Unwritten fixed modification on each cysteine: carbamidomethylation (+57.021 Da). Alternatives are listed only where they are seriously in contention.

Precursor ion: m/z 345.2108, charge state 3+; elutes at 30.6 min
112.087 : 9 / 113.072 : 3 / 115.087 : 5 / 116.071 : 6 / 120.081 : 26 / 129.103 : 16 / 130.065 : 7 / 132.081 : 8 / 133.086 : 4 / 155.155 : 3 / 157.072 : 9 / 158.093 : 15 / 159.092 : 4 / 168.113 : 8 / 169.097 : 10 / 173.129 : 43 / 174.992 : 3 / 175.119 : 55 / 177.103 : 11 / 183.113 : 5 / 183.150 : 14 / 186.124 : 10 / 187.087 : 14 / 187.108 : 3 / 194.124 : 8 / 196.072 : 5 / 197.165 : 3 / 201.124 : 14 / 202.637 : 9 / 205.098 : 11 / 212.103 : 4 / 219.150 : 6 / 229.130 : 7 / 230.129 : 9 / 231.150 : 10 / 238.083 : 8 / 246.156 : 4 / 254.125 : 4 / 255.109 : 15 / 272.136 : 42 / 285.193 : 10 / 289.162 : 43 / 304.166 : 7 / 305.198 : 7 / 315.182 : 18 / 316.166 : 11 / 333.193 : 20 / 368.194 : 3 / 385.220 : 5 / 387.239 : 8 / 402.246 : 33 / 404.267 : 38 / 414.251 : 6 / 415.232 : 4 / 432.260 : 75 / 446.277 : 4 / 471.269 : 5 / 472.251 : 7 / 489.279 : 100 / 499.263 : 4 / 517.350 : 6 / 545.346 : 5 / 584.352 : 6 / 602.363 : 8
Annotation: y(1) +R at 175.12; y(2) +N at 289.16; y(3) +L at 402.25; y(4) +S at 489.28; y(5) +L at 602.36; b(2) +KG at 186.12; b(3) +F at 333.19; b(4) +V at 432.26; b(5) +L at 545.35; y(1)-17 at 158.09; y(2)-17 at 272.14; y(3)-17 at 385.22; y(4)-18 at 471.27; y(4)-17 at 472.25; y(5)-18 at 584.35; b(2)-18 at 168.11; b(2)-17 at 169.10; b(3)-18 at 315.18; b(3)-17 at 316.17; b(4)-18 at 414.25; b(4)-17 at 415.23; a(3) at 305.20; a(4) at 404.27; a(5) at 517.35; internal-LS-28 at 173.13; internal-GF-28 at 177.10; internal-LS-18 at 183.11; internal-LS at 201.12; internal-GF at 205.10; internal-GFV at 304.17; imm. R-17 at 112.09; imm. F at 120.08
Proposed peptide: KGFVLSLNR
Certainty: 99%
Modifications: none; Calculated mass: 1032.6080 Da; Error: +2.5 ppm; Backbone bonds with an ion: 7 of 8; Species: Equus caballus; Measured neutral mass: 1032.611 Da

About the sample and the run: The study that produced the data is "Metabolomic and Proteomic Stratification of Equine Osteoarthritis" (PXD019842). Derived from Equus caballus. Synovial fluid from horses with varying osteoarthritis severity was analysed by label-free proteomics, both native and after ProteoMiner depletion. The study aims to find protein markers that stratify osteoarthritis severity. Experimental condition: material: synovial fluid; extract: native (no depletion). The protease used was trypsin. Mass spectrometer used: Q Exactive.